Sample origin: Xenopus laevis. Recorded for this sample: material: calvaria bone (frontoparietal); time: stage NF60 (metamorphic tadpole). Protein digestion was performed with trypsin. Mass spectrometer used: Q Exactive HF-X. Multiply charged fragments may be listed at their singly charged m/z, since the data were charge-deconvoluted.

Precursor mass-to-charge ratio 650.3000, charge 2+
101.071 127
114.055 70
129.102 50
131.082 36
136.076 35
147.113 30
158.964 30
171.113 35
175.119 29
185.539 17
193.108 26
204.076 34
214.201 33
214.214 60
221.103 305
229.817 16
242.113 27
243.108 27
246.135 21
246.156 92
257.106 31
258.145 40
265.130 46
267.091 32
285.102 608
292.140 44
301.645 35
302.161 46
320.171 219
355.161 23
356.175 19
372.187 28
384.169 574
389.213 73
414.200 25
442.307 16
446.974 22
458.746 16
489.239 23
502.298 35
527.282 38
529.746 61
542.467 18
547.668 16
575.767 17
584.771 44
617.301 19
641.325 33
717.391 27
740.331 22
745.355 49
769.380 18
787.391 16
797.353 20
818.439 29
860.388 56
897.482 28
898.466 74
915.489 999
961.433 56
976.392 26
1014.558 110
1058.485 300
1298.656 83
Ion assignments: 101.071 = immonium Q; 114.055 = b1; 175.119 = y1; 242.113 = b2; 246.156 = y2; 489.239 = y4; 529.746 = y9(2+); 584.771 = y10-H2O(2+); 617.301 = y5; 745.355 = y6; 860.388 = y7; 961.433 = y8; 1058.485 = y9
Best match: [+42.0106]-AQPTDQQQDAR
Assignment confidence: almost certain, 99%
Calculated mass: 1298.5851 Da
Matched intensity: 18%
Cleavages seen: 9 of 10
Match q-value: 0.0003
Precursor neutral mass: 1298.585 Da
Stretches of unproven order: Q8-D9